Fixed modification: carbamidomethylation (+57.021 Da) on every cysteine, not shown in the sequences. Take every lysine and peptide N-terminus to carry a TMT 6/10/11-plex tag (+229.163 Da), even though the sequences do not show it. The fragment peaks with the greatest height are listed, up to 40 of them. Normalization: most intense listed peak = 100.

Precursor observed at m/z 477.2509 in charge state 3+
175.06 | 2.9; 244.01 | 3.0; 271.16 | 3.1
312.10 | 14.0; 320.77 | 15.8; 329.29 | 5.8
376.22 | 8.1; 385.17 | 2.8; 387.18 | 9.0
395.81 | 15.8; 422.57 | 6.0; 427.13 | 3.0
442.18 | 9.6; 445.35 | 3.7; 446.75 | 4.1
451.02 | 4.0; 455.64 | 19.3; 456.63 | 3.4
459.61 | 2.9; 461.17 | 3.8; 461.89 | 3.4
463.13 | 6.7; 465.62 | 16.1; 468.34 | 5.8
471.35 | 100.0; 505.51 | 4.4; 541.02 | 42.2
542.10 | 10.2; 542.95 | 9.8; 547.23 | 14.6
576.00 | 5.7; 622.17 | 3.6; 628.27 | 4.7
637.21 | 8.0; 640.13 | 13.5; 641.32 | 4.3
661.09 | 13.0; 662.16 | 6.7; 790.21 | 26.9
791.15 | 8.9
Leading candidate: VFANEVNDHR
ID confidence: near certain
Other contenders: -
Formula: C59[13C]4H97N18[15N]O19; Mass error: -0.3 ppm; Intensity explained: 73%; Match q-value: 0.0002; Protein match: Microtubule-actin cross-linking factor 1, isoforms 6/7 (Macf1, Q69ZZ9); Protein's organism: Mus musculus; Observed mass: 1428.731 Da; Residues whose order the peaks leave open: V1-A3
Fragment ions:
175.06  y1
271.16  y4++
312.10  y2
320.77  y5++
376.22  y6-H2O++
385.17  y6++
395.81  b5++
427.13  y3
442.18  y7++
445.35  b6++
471.35  precursor-H2O+++
541.02  y4
542.10  y4 isotope
547.23  b3
622.17  y5-H2O
628.27  b9++
640.13  y5
641.32  y5 isotope
661.09  b4
662.16  b4 isotope
790.21  b5
791.15  b5 isotope

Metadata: Origin (species): Mus musculus. The peptides result from digestion with trypsin. Fragmentation was done with CID. Fragment m/z values are accurate only to about 0.5.